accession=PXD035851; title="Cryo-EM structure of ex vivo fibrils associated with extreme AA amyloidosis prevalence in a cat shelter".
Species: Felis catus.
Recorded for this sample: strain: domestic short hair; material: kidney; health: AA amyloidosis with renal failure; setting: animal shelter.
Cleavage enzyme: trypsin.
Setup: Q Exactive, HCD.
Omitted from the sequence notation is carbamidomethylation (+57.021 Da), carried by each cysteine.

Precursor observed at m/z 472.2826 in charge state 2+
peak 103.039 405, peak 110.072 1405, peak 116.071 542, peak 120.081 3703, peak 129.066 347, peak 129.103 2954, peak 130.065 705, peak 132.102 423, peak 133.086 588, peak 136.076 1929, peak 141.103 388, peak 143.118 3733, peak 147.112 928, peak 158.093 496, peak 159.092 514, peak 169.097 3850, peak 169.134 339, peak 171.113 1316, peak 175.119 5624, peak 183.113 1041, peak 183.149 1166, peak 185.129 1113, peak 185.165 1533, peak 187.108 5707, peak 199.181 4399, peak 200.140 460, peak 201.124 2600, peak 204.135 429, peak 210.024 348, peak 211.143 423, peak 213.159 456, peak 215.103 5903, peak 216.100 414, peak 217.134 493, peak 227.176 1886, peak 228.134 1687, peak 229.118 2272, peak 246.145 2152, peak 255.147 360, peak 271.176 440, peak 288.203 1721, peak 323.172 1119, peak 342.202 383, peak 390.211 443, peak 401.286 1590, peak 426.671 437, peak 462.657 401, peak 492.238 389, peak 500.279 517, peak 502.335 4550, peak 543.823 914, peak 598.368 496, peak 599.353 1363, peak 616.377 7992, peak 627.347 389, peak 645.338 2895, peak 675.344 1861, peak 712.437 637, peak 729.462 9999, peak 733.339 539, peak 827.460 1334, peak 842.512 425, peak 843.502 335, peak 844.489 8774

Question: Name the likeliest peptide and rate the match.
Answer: VDLNTLLR, probability 99%

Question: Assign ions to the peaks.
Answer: {"y1-NH3": 158.093, "y1": 175.119, "a2": 187.108, "int. LL-CO": 199.181, "int. LN-CO": 200.140, "int. DL-CO": 201.124, "b2": 215.103, "int. NT": 216.100, "int. LL": 227.176, "int. LN": 228.134, "int. DL": 229.118, "y2-NH3": 271.176, "y2": 288.203, "y3": 401.286, "y4": 502.335, "y5-H2O": 598.368, "y5-NH3": 599.353, "y5": 616.377, "y6-NH3": 712.437, "y6": 729.462, "y7-NH3": 827.460, "y7": 844.489}

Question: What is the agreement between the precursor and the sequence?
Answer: By calculation the m/z is 472.2822, which means an error of +0.9 ppm.

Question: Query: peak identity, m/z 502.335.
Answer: The peak at m/z 502.335 is assigned to y4, which represents the last 4 residues (TLLR), charge 1+.

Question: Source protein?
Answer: MHC class I antigen (FLA-I, C6ZK72), residues 100 to 107; it is shared, with other genes numbering 1.

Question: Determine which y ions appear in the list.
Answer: y1, y2, y3, y4, y5, y6 and y7.